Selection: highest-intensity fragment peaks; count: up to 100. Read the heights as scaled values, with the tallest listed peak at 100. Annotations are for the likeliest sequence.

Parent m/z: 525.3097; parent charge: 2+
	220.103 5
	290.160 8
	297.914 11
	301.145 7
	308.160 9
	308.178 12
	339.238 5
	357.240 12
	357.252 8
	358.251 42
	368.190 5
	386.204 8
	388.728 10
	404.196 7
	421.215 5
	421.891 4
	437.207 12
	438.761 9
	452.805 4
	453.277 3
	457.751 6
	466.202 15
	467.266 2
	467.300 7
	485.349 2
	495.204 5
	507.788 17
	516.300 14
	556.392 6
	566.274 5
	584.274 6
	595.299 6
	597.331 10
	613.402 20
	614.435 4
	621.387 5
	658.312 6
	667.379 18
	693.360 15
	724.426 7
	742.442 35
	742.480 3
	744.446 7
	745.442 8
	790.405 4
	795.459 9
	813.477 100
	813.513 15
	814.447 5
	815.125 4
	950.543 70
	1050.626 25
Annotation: 290.160 b_3-H2O, 339.238 y_3-H2O, 357.252 y_3, 386.204 internal-EGAK, 437.207 b_4, 467.266 y_9-NH3(2+), 485.349 y_4, 516.300 parent-H2O(2+), 556.392 y_5, 613.402 y_6, 693.360 b_7, 724.426 y_7-H2O, 742.442 y_7, 790.405 b_8, 795.459 y_8-H2O, 813.477 y_8, 950.543 y_9
Candidate sequences:
1. VHAEGAKPLK, 0.99
Bonds covered: 8 of 9
Protein match: Transporter, major facilitator superfamily (CCNA_01548, A0A0H3C8D4)
Measured neutral mass: 1048.605 Da
Order taken from the database: L9-K10

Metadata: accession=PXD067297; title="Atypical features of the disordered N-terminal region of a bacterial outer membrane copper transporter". Organism of origin: Caulobacter vibrioides NA1000. Conditions of this sample: strain: NA1000; medium: PYE. For digestion, trypsin was used. Acquired on timsTOF Pro.